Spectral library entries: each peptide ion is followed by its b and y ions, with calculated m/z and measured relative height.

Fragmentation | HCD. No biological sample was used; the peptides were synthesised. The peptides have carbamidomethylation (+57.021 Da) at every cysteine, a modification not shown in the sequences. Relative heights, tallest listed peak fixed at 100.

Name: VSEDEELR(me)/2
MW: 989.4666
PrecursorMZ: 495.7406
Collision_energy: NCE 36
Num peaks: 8
187.1077 17 b2
189.1346 27 y1
302.2187 39 y2
431.2613 17 y3
560.3038 37 y4
675.3308 57 y5
804.3734 53 y6
891.4054 100 y7

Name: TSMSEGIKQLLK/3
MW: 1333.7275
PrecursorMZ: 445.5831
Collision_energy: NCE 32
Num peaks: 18
147.1128 71 y1
189.0870 72 b2
260.1969 28 y2
315.2209 3 y5 2+
371.7629 2 y6 2+
373.2809 12 y3
400.2737 24 y7 2+
464.7949 15 y8 2+
501.3395 20 y4
508.3109 100 y9 2+
573.8312 63 y10 2+
617.3472 51 y11 2+
629.4344 37 y5
742.5186 7 y6
799.5400 44 y7
928.5826 17 y8
962.4612 1 b9
1015.6146 42 y9

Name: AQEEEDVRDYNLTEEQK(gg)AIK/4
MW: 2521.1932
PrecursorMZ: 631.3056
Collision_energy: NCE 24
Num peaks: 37
147.1128 17 y1
200.1030 51 b2
260.1969 6 y2
329.1456 7 b3
331.2340 7 y3
351.2189 2 y5 2+
415.7402 3 y6 2+
458.1881 2 b4
480.2614 3 y7 2+
530.7853 13 y8 2+
573.3719 11 y4
574.6321 1 y13 3+
587.3273 4 y9 2+
607.6549 30 y14 3+
644.3488 2 y10 2+
645.9972 3 y15 3+
675.2839 10 b11 2+
689.0114 5 y16 3+
701.4304 13 y5
702.2577 6 b6
731.3295 1 b17 3+
731.8259 4 b12 2+
732.0256 15 y17 3+
775.0398 100 y18 3+
782.3497 4 b13 2+
817.7260 4 y19 3+
830.4730 19 y6
861.4445 2 y13 2+
910.9787 2 y14 2+
959.5156 28 y7
968.4922 3 y15 2+
1033.0134 6 y16 2+
1060.5634 16 y8
1097.5348 1 y17 2+
1132.0092 2 b18 2+
1173.6473 2 y9
1349.5604 2 b11

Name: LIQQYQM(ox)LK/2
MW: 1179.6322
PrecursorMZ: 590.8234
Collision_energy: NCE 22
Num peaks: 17
147.1128 7 y1
227.1754 31 b2
260.1969 4 y2
355.2340 19 b3
407.2323 9 y3
477.7393 100 y7 2+
483.2926 7 b4
534.2813 18 y8 2+
535.2908 16 y4
646.3559 6 b5
698.3542 26 y5
774.4145 2 b6
826.4128 39 y6
921.4499 2 b7
954.4713 67 y7
1034.5339 5 b8
1067.5554 2 y8

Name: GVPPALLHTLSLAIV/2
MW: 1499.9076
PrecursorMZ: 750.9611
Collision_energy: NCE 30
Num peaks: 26
118.0863 8 y1
157.0972 12 b2
231.1703 100 y2
254.1499 18 b3
302.2074 9 y3
415.2915 2 y4
443.7609 2 b9 2+
500.3029 4 b10 2+
502.3235 2 y5
535.3239 6 b6
624.3897 2 y12 2+
635.8795 16 b13 2+
648.4079 4 b7
672.9161 38 y13 2+
692.4216 2 b14 2+
785.4669 5 b8
853.5142 3 y8
886.5145 5 b9
966.5983 2 y9
999.5986 10 b10
1086.6306 9 b11
1199.7147 11 b12
1247.7722 13 y12
1270.7518 56 b13
1344.8250 9 y13
1383.8358 2 b14

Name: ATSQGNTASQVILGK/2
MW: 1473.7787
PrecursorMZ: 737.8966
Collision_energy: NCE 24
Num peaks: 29
147.1128 9 y1
173.0921 27 b2
204.1343 100 y2
260.1241 1 b3
317.2183 100 y3
388.1827 18 b4
430.3024 53 y4
445.2041 10 b5
529.3708 17 y5
559.2471 12 b6
608.3383 30 y12 2+
651.8542 78 y13 2+
657.4294 12 y6
660.2947 13 b7
702.3781 11 y14 2+
731.3318 8 b8
744.4614 56 y7
815.4985 53 y8
818.3639 2 b9
916.5462 43 y9
946.4225 4 b10
1030.5891 30 y10
1045.4908 14 b11
1087.6106 89 y11
1158.5750 16 b12
1215.6692 8 y12
1271.6591 13 b13
1302.7012 11 y13
1328.6804 1 b14

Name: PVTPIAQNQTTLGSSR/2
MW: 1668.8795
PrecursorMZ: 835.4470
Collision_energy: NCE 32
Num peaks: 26
175.1190 10 y1
197.1284 100 b2
262.1510 6 y2
298.1761 74 b3
349.1830 7 y3
395.2289 3 b4
406.2045 28 y4
508.3130 6 b5
519.2885 14 y5
579.3501 4 b6
581.7942 2 y11 2+
620.3362 17 y6
638.3362 1 y12 2+
686.8626 44 y13 2+
707.4086 2 b7
721.3839 26 y7
737.3864 17 y14 2+
849.4424 18 y8
949.5101 2 b9
963.4854 38 y9
1091.5439 38 y10
1162.5811 68 y11
1275.6652 14 y12
1372.7179 90 y13
1473.7656 18 y14
1572.8340 3 y15

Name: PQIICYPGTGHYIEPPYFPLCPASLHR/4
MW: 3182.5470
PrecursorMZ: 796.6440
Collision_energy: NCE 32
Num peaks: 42
175.1190 14 y1
195.1152 3 y5 3+
226.1186 39 b2
339.2027 26 b3
340.6956 11 y6 2+
420.7109 18 y7 2+
425.2619 1 y3
452.2867 10 b4
454.2325 1 y11 3+
477.2529 14 y8 2+
512.2939 8 y4
525.7793 38 y9 2+
583.3311 8 y5
599.3135 14 y10 2+
612.3174 6 b5
612.7952 5 b11 2+
680.3839 100 y6
680.8452 2 y11 2+
694.3268 7 b12 2+
750.8688 6 b13 2+
775.3807 10 b6
777.8979 7 y13 2+
815.3901 41 b14 2+
840.4145 44 y7
842.4193 7 y14 2+
863.9165 18 b15 2+
912.4429 5 b16 2+
929.4550 2 b8
953.4985 20 y8
980.4929 11 y16 2+
993.9745 16 b17 2+
1030.5027 2 b9
1050.5513 55 y9
1067.5088 10 b18 2+
1087.5240 2 b10
1116.0352 4 b19 2+
1197.6198 4 y10
1224.5830 2 b11
1360.6831 4 y11
1387.6464 3 b12
1500.7303 3 b13
1629.7729 15 b14

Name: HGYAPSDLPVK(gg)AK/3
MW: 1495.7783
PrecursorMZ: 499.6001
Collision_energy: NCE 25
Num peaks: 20
147.1128 2 y1
218.1499 2 y2
263.6241 1 b5 2+
307.1401 1 b6 2+
328.7081 69 y5 2+
358.1510 3 b3
364.6536 6 b7 2+
385.2502 5 y6 2+
421.1956 3 b8 2+
429.1881 21 b4
460.2878 11 y3
469.7220 2 b9 2+
519.2562 2 b10 2+
559.3562 13 y4
613.2729 3 b6
656.4090 100 y5
728.2998 82 b7
769.4930 3 y6
841.3839 28 b8
884.5200 2 y7